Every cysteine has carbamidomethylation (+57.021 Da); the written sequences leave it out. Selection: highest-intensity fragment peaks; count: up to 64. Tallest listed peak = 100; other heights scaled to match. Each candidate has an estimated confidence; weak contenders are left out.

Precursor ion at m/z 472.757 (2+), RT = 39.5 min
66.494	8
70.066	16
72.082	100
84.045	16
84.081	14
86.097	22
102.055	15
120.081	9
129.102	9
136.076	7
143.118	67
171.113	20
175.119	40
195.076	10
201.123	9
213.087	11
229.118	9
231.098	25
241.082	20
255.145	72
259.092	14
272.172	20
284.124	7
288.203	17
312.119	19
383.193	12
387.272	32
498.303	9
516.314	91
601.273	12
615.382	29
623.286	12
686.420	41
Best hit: EEAVEVLR
ID confidence: near certain, 99%
Modifications: none
Elemental formula: C40H69N11O15
Theoretical neutral mass: 943.4975 Da
Intensity explained: 73%
Cleavages seen: 6 of 7
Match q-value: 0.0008
Protein: Stress-induced-phosphoprotein 1 (GL50803_0027310, A8BX22)
Measured neutral mass: 943.499 Da
Residues the ladder does not order: none
Fragment assignments: 175.119 (y1); 288.203 (y2); 387.272 (y3); 516.314 (y4); 615.382 (y5); 686.420 (y6); 259.092 (b2); 498.303 (y4-H2O); 241.082 (b2-H2O); 312.119 (b3-H2O); 102.055 (a1); 231.098 (a2); 143.118 (int(AV-CO)); 171.113 (int(AV)); 201.123 (int(VE-CO)); 229.118 (int(VE)); 72.082 (immonium V); 84.045 (immonium E-H2O); 86.097 (immonium L/I)

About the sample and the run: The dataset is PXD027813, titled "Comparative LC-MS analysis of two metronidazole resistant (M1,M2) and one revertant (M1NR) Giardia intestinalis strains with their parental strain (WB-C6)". Sample: Giardia lamblia ATCC 50803. Proteomic comparison of two UV-mutagenesis-derived, in vitro selected metronidazole-resistant Giardia intestinalis lines (M1, M2) and a spontaneous sensitive revertant (M1NR) with their parental line WB-C6, to find changes underlying metronidazole resistance. Four replicates per line were grown without metronidazole; M1 was also grown with 20 µM metronidazole. Conditions of this sample: material: trophozoite cells; medium: TYI-S-33; strain: WB-C6; genotype: parental, metronidazole sensitive. The enzyme used for digestion was trypsin. Instrument: Q Exactive Plus, HCD.